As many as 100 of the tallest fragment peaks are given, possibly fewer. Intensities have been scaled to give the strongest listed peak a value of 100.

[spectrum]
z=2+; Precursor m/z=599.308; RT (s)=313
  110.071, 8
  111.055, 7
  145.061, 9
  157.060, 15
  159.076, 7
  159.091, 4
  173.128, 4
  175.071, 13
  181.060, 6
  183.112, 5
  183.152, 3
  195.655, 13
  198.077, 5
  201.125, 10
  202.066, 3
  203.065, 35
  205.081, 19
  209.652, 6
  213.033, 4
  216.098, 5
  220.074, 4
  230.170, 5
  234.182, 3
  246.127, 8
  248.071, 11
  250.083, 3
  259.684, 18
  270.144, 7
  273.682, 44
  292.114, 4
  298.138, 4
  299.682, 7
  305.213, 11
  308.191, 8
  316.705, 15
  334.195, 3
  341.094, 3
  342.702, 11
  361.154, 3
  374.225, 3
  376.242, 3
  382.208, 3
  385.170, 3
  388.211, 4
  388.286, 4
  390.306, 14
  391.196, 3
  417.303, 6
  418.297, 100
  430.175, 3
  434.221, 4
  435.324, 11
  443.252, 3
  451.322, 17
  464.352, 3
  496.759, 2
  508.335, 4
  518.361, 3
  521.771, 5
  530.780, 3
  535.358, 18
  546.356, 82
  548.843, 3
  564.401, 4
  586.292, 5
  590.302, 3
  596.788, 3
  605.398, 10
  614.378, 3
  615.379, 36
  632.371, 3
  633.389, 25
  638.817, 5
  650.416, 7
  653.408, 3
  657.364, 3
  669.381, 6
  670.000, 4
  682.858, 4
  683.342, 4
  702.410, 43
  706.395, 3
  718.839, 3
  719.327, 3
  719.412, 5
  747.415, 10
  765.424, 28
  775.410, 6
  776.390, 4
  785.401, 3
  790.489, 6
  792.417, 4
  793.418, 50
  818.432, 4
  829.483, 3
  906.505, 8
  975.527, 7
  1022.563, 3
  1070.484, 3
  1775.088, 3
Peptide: (+304.21)-IQSC(+57.02)LSDA
Certainty: leaning
Close rivals: (+304.21)-IQSC(+57.02)ISDA - doubtful
Neutral mass: 1196.601 Da
Marked peaks for the leading candidate:
* 205.081 = y2
* 292.114 = y3
* 305.213 = intact tag
* 361.154 = internal-SC(+57.02)L
* 390.306 = a1
* 418.297 = b1
* 518.361 = a2
* 546.356 = b2
* 590.302 = prec-H2O²⁺
* 605.398 = a3
* 615.379 = b3-H2O
* 633.389 = b3
* 765.424 = a4
* 775.410 = b4-H2O
* 776.390 = b4-NH3
* 793.418 = b4
* 906.505 = b5
* 975.527 = b6-H2O

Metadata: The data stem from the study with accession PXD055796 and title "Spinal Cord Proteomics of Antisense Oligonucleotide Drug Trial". The biological source of the sample is Homo sapiens. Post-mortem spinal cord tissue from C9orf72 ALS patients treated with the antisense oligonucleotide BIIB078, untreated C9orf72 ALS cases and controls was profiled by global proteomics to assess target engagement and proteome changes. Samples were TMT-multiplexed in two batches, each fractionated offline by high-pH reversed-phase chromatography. Sample details: run type: fraction series; material: spinal cord tissue; extract: high-pH reversed-phase peptide fraction; fraction: 60. Proteins were cut into peptides with trypsin. Data were collected with HCD fragmentation on Orbitrap Astral.